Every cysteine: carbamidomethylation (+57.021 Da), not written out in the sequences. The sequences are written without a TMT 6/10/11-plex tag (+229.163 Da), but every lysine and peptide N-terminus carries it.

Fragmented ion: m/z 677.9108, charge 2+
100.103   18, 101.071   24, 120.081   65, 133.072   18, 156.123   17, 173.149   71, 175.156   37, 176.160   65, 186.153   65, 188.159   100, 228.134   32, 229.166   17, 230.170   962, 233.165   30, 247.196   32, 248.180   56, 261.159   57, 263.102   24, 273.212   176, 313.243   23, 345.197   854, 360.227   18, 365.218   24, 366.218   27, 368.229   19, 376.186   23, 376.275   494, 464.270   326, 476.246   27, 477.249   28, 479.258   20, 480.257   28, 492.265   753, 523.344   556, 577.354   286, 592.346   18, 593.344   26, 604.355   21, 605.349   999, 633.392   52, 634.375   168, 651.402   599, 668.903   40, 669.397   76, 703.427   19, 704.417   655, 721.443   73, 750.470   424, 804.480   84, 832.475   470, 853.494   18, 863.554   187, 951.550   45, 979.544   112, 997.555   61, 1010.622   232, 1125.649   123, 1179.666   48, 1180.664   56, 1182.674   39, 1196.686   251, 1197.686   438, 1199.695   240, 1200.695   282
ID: DFLVQFK (0.85); or none of these (0.15)
Elemental formula: C60[13C]8H105N11[15N]2O15
Calculated mass: 1353.8062 Da
Mass error: +0.6 ppm
Neutral mass: 1353.807 Da
Marked peaks: 101.071: immonium Q, 120.081: immonium F, 228.134: VQ internal, 230.170: whole tag, 233.165: FL-CO internal, 261.159: FL internal, 345.197: b1, 360.227: FLV internal, 376.275: y1, 464.270: a2, 492.265: b2, 523.344: y2, 577.354: a3, 605.349: b3, 633.392: y3-H2O, 634.375: y3-NH3, 651.402: y3, 668.903: precursor-H2O++, 669.397: precursor-NH3++, 704.417: b4, 750.470: y4, 804.480: a5, 832.475: b5, 863.554: y5, 951.550: a6, 979.544: b6, 1010.622: y6

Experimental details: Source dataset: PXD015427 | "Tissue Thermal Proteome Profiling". The sample was sourced from Rattus norvegicus. Digested with trypsin. The peptide ions were fragmented by HCD; the mass spectrometer was Q Exactive.